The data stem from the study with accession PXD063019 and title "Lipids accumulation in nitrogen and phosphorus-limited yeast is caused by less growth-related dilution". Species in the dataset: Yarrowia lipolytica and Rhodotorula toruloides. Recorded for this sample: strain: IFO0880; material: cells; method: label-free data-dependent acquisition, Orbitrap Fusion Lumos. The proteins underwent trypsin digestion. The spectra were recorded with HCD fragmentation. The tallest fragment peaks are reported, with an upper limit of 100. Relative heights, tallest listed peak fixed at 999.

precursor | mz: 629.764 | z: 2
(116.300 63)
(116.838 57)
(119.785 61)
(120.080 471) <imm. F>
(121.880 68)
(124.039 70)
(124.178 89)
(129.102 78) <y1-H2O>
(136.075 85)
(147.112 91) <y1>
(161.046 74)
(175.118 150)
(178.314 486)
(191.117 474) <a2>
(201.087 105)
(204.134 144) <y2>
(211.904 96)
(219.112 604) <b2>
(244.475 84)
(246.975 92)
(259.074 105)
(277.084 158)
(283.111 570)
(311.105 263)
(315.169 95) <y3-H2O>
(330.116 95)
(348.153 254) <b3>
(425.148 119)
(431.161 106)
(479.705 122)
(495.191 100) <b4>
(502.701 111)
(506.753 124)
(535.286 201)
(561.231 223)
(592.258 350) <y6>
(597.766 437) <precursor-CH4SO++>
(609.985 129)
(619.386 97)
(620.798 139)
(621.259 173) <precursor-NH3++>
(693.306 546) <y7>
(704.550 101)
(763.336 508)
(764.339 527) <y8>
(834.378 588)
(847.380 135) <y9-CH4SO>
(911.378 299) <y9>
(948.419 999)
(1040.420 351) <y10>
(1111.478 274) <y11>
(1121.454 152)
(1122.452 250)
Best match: FAEM[Oxidation]ATGSDEGK (99%)
PTMs: oxidation on M4
Explained intensity: 45%
Bonds covered: 8 of 11
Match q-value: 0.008
Residues whose order the peaks leave open: G7-E10